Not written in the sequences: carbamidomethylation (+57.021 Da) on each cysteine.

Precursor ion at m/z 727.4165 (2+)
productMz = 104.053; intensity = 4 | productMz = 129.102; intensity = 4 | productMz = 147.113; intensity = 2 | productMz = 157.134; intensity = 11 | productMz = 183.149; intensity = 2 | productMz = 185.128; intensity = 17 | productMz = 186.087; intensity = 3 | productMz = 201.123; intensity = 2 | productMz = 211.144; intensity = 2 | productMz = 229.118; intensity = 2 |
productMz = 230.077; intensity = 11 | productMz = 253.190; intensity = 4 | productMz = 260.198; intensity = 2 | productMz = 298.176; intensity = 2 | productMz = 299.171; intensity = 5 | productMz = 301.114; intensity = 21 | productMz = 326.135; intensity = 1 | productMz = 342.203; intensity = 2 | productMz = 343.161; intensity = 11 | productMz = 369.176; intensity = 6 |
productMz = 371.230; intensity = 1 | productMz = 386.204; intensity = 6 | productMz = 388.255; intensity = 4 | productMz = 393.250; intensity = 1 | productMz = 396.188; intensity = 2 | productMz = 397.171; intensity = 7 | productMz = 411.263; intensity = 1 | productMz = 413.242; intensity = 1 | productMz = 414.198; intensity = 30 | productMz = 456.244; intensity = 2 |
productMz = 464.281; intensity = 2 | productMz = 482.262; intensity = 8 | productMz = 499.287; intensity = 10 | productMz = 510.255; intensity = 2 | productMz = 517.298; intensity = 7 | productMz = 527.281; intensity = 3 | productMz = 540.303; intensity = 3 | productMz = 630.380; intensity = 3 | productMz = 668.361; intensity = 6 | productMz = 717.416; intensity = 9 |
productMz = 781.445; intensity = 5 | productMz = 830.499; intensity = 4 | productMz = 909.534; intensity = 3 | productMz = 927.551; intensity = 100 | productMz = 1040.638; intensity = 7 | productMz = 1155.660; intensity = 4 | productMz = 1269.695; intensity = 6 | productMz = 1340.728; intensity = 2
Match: IANDLPLSIEQLK
Reliability: 0.99
Modifications: none
Precursor error: -0.2 ppm
Explained intensity: 91%
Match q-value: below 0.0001
Protein match: Uncharacterized protein (NVIE_001850, A0A060HFK5)
Fragment matches: 129.102 [y1-H2O+], 147.113 [y1+], 157.134 [a2+], 183.149 [internal-LP-CO], 185.128 [b2+], 186.087 [internal-AN], 201.123 [internal-LS], 211.144 [internal-LP], 229.118 [internal-DL], 230.077 [internal-ND], 260.198 [y2+], 298.176 [internal-PLS], 299.171 [b3+], 301.114 [internal-AND], 343.161 [internal-NDL], 371.230 [y3-NH3+], 386.204 [a4+], 388.255 [y3+], 396.188 [b4-H2O+], 397.171 [b4-NH3+], 411.263 [internal-LPLS], 414.198 [b4+], 464.281 [y8++], 499.287 [y4-H2O+], 510.255 [b5-NH3+], 517.298 [y4+], 527.281 [b5+], 540.303 [internal-PLSIE], 630.380 [y5+], 668.361 [internal-PLSIEQ], 717.416 [y6+], 830.499 [y7+], 909.534 [y8-H2O+], 927.551 [y8+], 1040.638 [y9+], 1155.660 [y10+], 1269.695 [y11+], 1340.728 [y12+]

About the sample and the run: Taxon: Nitrososphaera viennensis EN76. Biomass filtered, bead-beating lysis, TRIzol protein extraction, methanol/acetone wash, in-solution Lys-C/trypsin digestion, desalting; 0.5 µg peptides on EASY-Spray C18, label-free DDA HCD on Q Exactive Plus. The proteins underwent trypsin digestion. The instrument was Q Exactive Plus. Fragments with a clear isotope pattern were recalculated as singly charged ions.